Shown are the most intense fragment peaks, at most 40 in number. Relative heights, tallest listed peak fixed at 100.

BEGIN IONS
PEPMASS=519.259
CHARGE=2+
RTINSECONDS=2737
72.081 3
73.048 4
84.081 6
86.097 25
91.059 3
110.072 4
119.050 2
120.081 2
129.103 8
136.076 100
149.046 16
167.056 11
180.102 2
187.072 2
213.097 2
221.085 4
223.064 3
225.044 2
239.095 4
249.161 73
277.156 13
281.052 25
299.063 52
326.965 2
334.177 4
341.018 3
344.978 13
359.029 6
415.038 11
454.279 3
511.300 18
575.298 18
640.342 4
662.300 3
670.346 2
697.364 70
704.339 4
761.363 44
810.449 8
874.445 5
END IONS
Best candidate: YLGEGPRM(ox)V (confidence 0.99)
Molecular formula: C45H72N12O14S
Calculated mass: 1036.5012 Da
Explained intensity: 68%
Source protein: 26S proteasome regulatory subunit 6B (PSMC4, P43686)
Protein positions: 239-247
Species: Homo sapiens
Interpreted peaks:
- imm(Y), 136.076
- a2, 249.161
- y7-CH4SO, 697.364
- y7, 761.363
- imm(L/I), 86.097
- y5-CH4SO, 511.300
- y5, 575.298
- b2, 277.156
- y8-CH4SO, 810.449
- y8, 874.445
- y6-CH4SO, 640.342
- b3, 334.177
- y6, 704.339
- imm(V), 72.081
- y4-CH4SO, 454.279
- GE internal, 187.072

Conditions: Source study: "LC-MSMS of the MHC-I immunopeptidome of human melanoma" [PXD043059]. The biological material was derived from Homo sapiens. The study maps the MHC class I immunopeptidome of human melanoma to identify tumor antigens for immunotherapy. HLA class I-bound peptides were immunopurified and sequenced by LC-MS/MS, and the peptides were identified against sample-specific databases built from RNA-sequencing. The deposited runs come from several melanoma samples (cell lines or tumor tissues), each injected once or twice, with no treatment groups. Sample details: extract: MHC class I immunoprecipitated peptides. Digestion enzyme: none used. Acquisition instrument: orbitrap.